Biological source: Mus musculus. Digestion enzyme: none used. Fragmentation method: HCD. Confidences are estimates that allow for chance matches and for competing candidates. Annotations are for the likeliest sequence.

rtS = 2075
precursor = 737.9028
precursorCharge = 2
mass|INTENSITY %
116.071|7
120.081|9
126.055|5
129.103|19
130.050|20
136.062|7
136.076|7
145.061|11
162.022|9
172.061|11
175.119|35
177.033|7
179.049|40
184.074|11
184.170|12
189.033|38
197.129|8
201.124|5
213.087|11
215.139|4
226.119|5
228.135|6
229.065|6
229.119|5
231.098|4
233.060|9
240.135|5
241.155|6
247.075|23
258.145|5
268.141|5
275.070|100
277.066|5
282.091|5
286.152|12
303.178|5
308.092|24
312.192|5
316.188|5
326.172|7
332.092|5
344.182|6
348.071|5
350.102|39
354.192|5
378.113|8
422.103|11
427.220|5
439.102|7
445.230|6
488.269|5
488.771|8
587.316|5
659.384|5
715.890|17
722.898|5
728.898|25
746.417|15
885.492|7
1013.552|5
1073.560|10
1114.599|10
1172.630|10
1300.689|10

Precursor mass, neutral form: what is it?
That works out to 1473.791 Da: (m/z − 1.00728) × 2.

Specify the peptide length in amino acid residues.
The peptide is 13 residues long.

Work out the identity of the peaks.
116.071 a1
175.119 y1
213.087 b2-H2O
231.098 b2
240.135 internal SGL-H2O
258.145 internal SGL
286.152 y2-NH3
303.178 y2
316.188 a3
326.172 b3-H2O
344.182 b3
427.220 b4-H2O
445.230 b4
659.384 y6
728.898 precursor-H2O++
746.417 y7
885.492 y8-NH3
1013.552 y9-NH3
1073.560 b10
1114.599 y10-NH3
1172.630 b11
1300.689 b12

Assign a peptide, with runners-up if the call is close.
(+42.01)-TSLTQRSSGLVQR
Confidence: confident

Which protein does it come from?
Golgi phosphoprotein 3 (Golph3, Q9CRA5), residues 2 to 14.

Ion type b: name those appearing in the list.
b2, b3, b4, b10, b11 and b12.